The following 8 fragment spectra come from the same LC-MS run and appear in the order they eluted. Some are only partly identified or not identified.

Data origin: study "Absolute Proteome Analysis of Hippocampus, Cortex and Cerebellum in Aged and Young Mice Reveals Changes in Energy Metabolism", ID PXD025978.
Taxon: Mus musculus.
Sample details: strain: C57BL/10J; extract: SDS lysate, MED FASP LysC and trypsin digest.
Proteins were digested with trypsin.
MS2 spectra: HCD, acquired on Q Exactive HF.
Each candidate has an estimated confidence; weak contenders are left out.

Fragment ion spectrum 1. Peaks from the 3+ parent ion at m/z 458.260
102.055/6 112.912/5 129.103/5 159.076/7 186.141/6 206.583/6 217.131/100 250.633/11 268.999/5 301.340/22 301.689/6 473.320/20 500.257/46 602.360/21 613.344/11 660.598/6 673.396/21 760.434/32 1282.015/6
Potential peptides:
* QRSQISAEARVK, very likely
Molecular formula: C56H101N21O19
Calculated monoisotopic mass: 1371.7583 Da
Interpreted peaks: 500.257 -> b4, 760.434 -> y7, 673.396 -> y6, 602.360 -> y5, 473.320 -> y4, 613.344 -> b5, 250.633 -> b4^2, 159.076 -> SA internal, 102.055 -> immonium E, 301.689 -> y5^2, 129.103 -> y1-H2O

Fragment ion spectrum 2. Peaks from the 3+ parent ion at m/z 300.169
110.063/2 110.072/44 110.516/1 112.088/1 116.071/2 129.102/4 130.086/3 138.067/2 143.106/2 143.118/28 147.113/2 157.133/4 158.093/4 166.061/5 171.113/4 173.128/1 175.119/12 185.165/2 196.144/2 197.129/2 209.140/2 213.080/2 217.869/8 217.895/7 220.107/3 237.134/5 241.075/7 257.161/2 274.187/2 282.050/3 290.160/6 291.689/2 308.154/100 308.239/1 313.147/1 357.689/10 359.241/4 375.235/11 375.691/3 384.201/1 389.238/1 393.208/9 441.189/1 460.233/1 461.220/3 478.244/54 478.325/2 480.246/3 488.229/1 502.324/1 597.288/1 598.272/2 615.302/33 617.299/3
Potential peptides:
* IAVHCTVR, near certain
Molecular formula: C38H67N13O10S
Calculated monoisotopic mass: 897.4855 Da
Interpreted peaks: 308.154 -> y5^2, 478.244 -> y4, 110.072 -> immonium H, 615.302 -> y5, 143.118 -> AV-CO internal, 175.119 -> y1, 375.235 -> y3, 357.689 -> y6^2, 393.208 -> y7^2, 241.075 -> HC internal, 237.134 -> VH internal, 157.133 -> a2, 171.113 -> AV internal, 158.093 -> y1-NH3, 461.220 -> y4-NH3, 274.187 -> y2, 257.161 -> y2-NH3, 213.080 -> HC-CO internal, 598.272 -> y5-NH3, 209.140 -> VH-CO internal, 597.288 -> y5-H2O, 460.233 -> y4-H2O, 441.189 -> VHCT internal, 112.088 -> immonium R-NH3, 384.201 -> y7-H2O^2

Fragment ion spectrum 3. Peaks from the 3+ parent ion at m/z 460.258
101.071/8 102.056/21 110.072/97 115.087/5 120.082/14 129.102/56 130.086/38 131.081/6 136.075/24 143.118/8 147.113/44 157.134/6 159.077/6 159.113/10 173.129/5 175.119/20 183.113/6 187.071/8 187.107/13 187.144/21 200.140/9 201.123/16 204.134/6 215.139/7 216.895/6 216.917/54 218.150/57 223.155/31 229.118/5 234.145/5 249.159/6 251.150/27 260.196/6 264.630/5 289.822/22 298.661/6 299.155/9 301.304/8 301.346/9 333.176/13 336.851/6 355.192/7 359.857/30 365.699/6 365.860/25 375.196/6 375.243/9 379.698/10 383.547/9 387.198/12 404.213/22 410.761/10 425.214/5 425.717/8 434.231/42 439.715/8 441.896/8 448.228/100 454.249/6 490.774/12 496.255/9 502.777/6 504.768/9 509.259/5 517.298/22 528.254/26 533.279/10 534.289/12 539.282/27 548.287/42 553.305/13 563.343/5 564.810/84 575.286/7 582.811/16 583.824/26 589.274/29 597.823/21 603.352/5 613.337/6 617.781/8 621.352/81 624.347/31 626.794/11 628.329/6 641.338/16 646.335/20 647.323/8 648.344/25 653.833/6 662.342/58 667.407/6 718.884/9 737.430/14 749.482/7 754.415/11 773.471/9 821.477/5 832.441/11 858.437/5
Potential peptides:
* HLGGRVLAAEAER, likely
* DRQQLLAYRSK as its M+1 isotope, long shot
More than one sequence is compatible with the scan.
Interpreted peaks (best match): 110.072 -> immonium H, 564.810 -> y11^2, 621.352 -> y12^2, 223.155 -> a2, 251.150 -> b2, 102.056 -> immonium E, 175.119 -> y1, 375.196 -> y3, 454.249 -> precursor-H2O^3
Probably mixed in: RTESRQHLSVELADAK/4 at m/z 460.75, with 147.113 -> y1, 218.150 -> y2, 333.176 -> y3, 387.198 -> b3, 404.213 -> y4, 517.298 -> y5, 832.441 -> y8

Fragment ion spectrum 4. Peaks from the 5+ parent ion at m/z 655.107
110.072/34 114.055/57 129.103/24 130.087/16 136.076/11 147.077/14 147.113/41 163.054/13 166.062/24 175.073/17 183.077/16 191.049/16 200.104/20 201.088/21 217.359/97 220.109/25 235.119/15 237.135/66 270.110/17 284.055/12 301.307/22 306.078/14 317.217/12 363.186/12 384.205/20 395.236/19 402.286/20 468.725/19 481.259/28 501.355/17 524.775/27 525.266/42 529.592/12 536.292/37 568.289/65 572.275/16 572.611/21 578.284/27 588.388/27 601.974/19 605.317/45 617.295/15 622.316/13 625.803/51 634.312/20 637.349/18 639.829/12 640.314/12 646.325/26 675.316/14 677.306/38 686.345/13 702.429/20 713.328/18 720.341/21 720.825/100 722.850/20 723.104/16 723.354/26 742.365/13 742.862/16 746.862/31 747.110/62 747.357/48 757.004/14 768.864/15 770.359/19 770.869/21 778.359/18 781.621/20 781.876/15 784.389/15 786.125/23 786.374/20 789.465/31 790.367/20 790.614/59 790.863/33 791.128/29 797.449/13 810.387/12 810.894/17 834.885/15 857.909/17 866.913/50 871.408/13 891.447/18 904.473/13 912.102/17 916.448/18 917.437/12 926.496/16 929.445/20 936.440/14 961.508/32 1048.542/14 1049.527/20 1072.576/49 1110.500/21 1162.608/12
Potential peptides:
* [Acetyl]-ASSPHQQLLHHHSTEVSCDSSGDSNSVRVK, near certain
Molecular formula: C133H211N45O50S
Calculated monoisotopic mass: 3270.5072 Da
Interpreted peaks: 720.825 -> y14^2, 568.289 -> y11^2, 114.055 -> b1, 625.803 -> y12^2, 866.913 -> b15^2, 147.113 -> y1, 677.306 -> y13^2, 110.072 -> immonium H, 961.508 -> y9, 789.465 -> y7, 481.259 -> y9^2, 578.284 -> b15^3, 588.388 -> y5, 524.775 -> y10^2, 129.103 -> y1-H2O, 201.088 -> b2, 702.429 -> y6, 402.286 -> y3, 395.236 -> y7^2, 770.359 -> y15^2, 891.447 -> b8, 778.359 -> b7, 916.448 -> b16^2, 501.355 -> y4, 270.110 -> b3-H2O, 857.909 -> b15-H2O^2, 742.862 -> b13-H2O^2, 130.087 -> y1-NH3, 183.077 -> b2-H2O, 617.295 -> y12-NH3^2, 834.885 -> y16^2, 1048.542 -> y10, 306.078 -> SCD internal, 904.473 -> y8, 639.829 -> b11^2, 917.437 -> y25^3, 640.314 -> b17^3

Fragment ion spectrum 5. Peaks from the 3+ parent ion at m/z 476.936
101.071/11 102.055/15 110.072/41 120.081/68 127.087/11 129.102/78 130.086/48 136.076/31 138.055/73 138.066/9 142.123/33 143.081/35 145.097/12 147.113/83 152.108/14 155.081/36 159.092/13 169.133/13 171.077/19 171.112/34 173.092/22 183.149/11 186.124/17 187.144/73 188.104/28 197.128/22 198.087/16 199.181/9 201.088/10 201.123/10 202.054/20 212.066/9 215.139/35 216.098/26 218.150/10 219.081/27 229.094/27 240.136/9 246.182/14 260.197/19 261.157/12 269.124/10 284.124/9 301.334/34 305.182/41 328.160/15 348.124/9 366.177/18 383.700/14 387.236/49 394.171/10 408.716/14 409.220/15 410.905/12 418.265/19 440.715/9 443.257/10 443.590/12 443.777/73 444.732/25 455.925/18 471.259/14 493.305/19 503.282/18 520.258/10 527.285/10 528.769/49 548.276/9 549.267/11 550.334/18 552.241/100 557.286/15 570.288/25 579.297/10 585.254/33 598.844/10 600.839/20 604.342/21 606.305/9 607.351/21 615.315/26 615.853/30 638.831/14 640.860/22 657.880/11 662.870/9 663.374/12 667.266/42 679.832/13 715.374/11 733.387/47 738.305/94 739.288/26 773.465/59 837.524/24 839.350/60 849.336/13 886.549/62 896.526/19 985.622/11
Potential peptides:
* NTNNVISVRVAGGK, near certain
Molecular formula: C59H105N21O20
Calculated monoisotopic mass: 1427.7845 Da
Interpreted peaks: 147.113 -> y1, 129.102 -> y1-H2O, 443.777 -> y9^2, 886.549 -> y9, 773.465 -> y8, 387.236 -> y8^2, 130.086 -> y1-NH3, 188.104 -> a2, 216.098 -> b2, 607.351 -> y12^2, 550.334 -> y11^2, 186.124 -> y2-H2O, 198.087 -> b2-H2O, 328.160 -> NNV internal, 471.259 -> precursor-NH3^3, 261.157 -> y3, 985.622 -> y10, 657.880 -> y13^2, 598.844 -> y12-NH3^2

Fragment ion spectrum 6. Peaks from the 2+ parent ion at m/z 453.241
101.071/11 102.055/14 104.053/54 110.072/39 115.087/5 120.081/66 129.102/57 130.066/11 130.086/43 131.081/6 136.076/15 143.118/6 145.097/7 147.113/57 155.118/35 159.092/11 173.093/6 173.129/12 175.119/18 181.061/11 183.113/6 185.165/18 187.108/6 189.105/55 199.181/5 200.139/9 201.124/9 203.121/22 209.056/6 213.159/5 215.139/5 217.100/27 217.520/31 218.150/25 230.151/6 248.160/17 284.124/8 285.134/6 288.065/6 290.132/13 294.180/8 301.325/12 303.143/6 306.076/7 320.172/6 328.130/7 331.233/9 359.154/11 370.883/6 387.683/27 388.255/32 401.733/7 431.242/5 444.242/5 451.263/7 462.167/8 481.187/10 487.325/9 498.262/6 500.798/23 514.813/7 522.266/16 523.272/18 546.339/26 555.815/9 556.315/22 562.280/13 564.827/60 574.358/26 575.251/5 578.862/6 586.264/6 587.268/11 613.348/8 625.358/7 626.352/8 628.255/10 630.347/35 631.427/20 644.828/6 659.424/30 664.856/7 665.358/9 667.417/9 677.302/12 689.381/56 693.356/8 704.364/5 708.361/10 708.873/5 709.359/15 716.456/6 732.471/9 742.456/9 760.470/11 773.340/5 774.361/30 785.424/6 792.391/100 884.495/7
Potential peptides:
* ICDSVGLAK, near certain
Molecular formula: C38H68N10O13S
Calculated monoisotopic mass: 904.4688 Da
Interpreted peaks: 792.391 -> y8, 129.102 -> y1-H2O, 147.113 -> y1, 689.381 -> y7, 189.105 -> a2, 130.086 -> y1-NH3, 388.255 -> y4, 217.100 -> b2, 574.358 -> y6, 218.150 -> y2, 359.154 -> DSVG internal, 331.233 -> y3, 200.139 -> y2-H2O, 487.325 -> y5, 201.124 -> y2-NH3, 306.076 -> CDS internal, 288.065 -> CDS-H2O internal, 575.251 -> b6
Probably mixed in: MPDMHFK/2 at m/z 453.20, with 294.180 -> y2, 431.242 -> y3, 562.280 -> y4, 677.302 -> y5, 774.361 -> y6

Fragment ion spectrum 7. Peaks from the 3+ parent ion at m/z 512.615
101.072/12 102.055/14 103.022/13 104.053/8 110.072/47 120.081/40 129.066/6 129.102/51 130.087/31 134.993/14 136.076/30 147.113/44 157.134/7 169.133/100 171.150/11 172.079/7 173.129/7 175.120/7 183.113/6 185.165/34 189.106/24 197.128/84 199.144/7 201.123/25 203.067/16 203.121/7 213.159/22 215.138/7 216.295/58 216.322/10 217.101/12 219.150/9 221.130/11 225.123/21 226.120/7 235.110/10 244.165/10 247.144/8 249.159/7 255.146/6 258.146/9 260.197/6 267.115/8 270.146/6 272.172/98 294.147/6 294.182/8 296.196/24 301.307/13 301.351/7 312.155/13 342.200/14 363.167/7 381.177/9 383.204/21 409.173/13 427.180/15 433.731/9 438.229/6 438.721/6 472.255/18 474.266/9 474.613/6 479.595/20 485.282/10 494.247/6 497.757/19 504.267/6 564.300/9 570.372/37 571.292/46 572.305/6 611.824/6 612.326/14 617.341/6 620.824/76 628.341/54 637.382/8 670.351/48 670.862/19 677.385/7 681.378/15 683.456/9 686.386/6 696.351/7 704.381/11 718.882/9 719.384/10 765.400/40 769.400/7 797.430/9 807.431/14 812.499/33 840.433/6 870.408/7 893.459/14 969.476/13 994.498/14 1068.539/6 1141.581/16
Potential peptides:
* VPVVFTQHGVAEPR, near certain
Molecular formula: C70H110N20O19
Calculated monoisotopic mass: 1534.8256 Da
Interpreted peaks: 169.133 -> a2, 272.172 -> y2, 197.128 -> b2, 620.824 -> y11^2, 628.341 -> y6, 110.072 -> immonium H, 571.292 -> y10^2, 765.400 -> y7, 120.081 -> immonium F, 296.196 -> b3, 383.204 -> y7^2, 479.595 -> y13^3, 497.757 -> y9^2, 472.255 -> y4, 1141.581 -> y10, 994.498 -> y9, 102.055 -> immonium E, 893.459 -> y8, 101.072 -> immonium Q, 171.150 -> VV-CO internal, 719.384 -> y13^2 iso1, 219.150 -> VF-CO internal, 718.882 -> y13^2, 247.144 -> VF internal, 199.144 -> VV internal, 175.120 -> y1, 255.146 -> y2-NH3, 438.229 -> y8-H2O^2, 611.824 -> y11-H2O^2, 438.721 -> y8-NH3^2

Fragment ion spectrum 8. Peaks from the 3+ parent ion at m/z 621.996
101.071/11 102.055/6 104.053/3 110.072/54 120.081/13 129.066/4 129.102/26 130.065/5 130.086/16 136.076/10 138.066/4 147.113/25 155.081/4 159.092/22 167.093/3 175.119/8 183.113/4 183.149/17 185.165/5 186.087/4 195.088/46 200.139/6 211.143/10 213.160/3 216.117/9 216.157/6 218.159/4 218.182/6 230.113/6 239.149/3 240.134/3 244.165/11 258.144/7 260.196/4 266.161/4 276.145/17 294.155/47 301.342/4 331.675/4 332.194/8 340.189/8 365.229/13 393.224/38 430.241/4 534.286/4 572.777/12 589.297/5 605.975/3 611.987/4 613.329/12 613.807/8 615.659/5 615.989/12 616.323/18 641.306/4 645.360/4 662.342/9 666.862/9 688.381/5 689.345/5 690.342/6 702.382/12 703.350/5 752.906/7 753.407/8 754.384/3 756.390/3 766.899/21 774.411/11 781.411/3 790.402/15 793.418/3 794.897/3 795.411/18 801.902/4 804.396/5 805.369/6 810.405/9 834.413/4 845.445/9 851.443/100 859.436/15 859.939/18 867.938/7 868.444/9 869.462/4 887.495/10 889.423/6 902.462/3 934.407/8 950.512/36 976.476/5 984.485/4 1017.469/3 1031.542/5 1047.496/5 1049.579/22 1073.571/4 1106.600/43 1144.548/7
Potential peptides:
* VRFMQQWLETRGSPK as its M+1 isotope, very likely
Molecular formula: C83H131N25O22S
Calculated monoisotopic mass: 1861.9621 Da
Interpreted peaks: 129.102 -> y1-H2O, 147.113 -> y1, 159.092 -> immonium W, 766.899 -> b12^2, 616.323 -> precursor-NH3^3 iso1, 130.086 -> y1-NH3, 790.402 -> b6, 120.081 -> b2-NH3^2, 615.989 -> precursor-NH3^3, 101.071 -> immonium Q, 244.165 -> y2, 774.411 -> y7, 887.495 -> y8, 662.342 -> b5, 810.405 -> b13^2, 102.055 -> immonium E, 976.476 -> b7, 615.659 -> precursor-H2O^3, 804.396 -> y13^2, 1073.571 -> y9, 645.360 -> y6, 534.286 -> b4, 331.675 -> b5^2, 801.902 -> b13-NH3^2, 239.149 -> b2-NH3, 756.390 -> y7-H2O, 104.053 -> immonium M
Probably mixed in: HGVVPLATYMR/2 at m/z 622.33, with 175.119 -> y1, 195.088 -> b2, 294.155 -> b3, 393.224 -> b4, 641.306 -> y5, 851.443 -> y7, 950.512 -> y8, 1049.579 -> y9, 1106.600 -> y10